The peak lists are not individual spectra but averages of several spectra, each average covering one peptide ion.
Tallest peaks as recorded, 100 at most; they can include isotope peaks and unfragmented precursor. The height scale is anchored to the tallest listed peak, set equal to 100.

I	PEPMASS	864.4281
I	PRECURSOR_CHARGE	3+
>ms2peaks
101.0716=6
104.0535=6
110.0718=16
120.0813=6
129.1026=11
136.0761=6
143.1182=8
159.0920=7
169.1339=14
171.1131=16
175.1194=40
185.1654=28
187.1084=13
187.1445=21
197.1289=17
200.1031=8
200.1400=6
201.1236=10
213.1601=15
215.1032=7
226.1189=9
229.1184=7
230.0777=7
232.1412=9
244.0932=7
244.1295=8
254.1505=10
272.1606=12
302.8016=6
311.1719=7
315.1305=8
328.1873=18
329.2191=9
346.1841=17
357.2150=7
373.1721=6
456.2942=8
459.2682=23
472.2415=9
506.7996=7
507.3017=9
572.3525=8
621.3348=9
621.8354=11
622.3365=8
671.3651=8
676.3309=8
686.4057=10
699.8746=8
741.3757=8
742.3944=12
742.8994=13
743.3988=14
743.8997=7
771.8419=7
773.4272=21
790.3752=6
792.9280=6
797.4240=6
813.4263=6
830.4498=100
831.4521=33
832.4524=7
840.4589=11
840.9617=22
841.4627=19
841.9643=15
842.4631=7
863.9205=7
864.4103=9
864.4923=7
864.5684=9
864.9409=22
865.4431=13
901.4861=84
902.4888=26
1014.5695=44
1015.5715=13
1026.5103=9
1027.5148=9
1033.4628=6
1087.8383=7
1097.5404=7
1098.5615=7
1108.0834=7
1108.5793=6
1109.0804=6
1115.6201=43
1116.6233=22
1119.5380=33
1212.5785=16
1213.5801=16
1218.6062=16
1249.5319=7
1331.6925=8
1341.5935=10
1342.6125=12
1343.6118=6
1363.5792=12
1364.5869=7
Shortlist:
1. VSGLDGFNGDATDNITLAGSNIINGR, 99%
Molecular formula: C108H175N33O41
Calculated mass: 2590.2623 Da
Residues whose order the peaks leave open: V1-S2, G6-F7, G9-A11, T12-D13, S20-N21
Interpreted peaks: F immonium = 120.0813, GL-CO internal = 143.1182, GL internal = 171.1131, y1 = 175.1194, b2 = 187.1084, LD-CO internal = 201.1236, b3-H2O = 226.1189, LD internal = 229.1184, DN internal = 230.0777, y2 = 232.1412, GDA internal = 244.0932, b3 = 244.1295, a4 = 329.2191, y3 = 346.1841, b4 = 357.2150, SGLD internal = 373.1721, y4 = 459.2682, b5 = 472.2415, y5 = 572.3525, b7 = 676.3309, y7 = 773.4272, b8 = 790.3752, y8-NH3 = 813.4263, y8 = 830.4498, y8+i = 831.4521, y8+2i = 832.4524, y9 = 901.4861, y9+i = 902.4888, y10 = 1014.5695, y10+i = 1015.5715, b11 = 1033.4628, y11 = 1115.6201, y11+i = 1116.6233, b13 = 1249.5319, b14 = 1363.5792, b14+i = 1364.5869

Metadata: Biological source: Escherichia coli. These are HCD spectra.